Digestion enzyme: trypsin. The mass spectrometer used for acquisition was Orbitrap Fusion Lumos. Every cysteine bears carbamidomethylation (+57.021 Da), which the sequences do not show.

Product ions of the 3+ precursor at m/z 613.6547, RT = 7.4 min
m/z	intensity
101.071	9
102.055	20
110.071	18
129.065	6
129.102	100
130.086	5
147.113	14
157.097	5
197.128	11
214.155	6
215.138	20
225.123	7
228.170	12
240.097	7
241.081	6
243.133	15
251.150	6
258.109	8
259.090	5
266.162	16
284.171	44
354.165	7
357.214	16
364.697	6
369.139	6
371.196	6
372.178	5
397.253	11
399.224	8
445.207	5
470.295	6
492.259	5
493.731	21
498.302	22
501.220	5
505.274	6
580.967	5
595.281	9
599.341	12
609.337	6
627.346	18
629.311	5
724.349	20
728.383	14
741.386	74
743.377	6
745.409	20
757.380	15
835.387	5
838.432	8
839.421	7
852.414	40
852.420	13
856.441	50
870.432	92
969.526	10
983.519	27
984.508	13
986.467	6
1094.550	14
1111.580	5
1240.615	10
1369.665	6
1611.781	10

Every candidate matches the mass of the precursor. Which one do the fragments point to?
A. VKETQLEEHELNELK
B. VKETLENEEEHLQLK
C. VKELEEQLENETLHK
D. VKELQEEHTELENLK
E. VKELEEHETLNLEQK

C (VKELEEQLENETLHK). Count the b and y ions that match: 7 for A, 5 for B, 22 for C, 12 for D and 12 for E.

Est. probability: 0.99
Ion assignments: 101.071 is Q immonium; 102.055 is E immonium; 110.071 is H immonium; 129.102 is y1-H2O; 130.086 is y1-NH3; 147.113 is y1; 197.128 is int(TL-H2O); 215.138 is int(TL); 225.123 is int(EL-H2O); 228.170 is b2; 240.097 is int(EQ-H2O); 241.081 is int(EE-H2O); 243.133 is int(EL); 251.150 is int(LH); 258.109 is int(EQ); 259.090 is int(EE); 266.162 is y2-H2O; 284.171 is y2; 354.165 is int(ELE-H2O); 357.214 is b3; 364.697 is b6++; 371.196 is y6++; 372.178 is int(ELE); 397.253 is y3; 470.295 is b4; 492.259 is y8++; 498.302 is y4; 501.220 is int(ELEE); 599.341 is b5; 609.337 is y5-H2O; 627.346 is y5; 728.383 is b6; 741.386 is y6; 838.432 is b7-H2O; 839.421 is b7-NH3; 852.420 is y7-H2O; 856.441 is b7; 870.432 is y7; 969.526 is b8; 983.519 is y8; 1094.550 is y9-NH3; 1111.580 is y9; 1240.615 is y10; 1369.665 is y11; 1611.781 is y13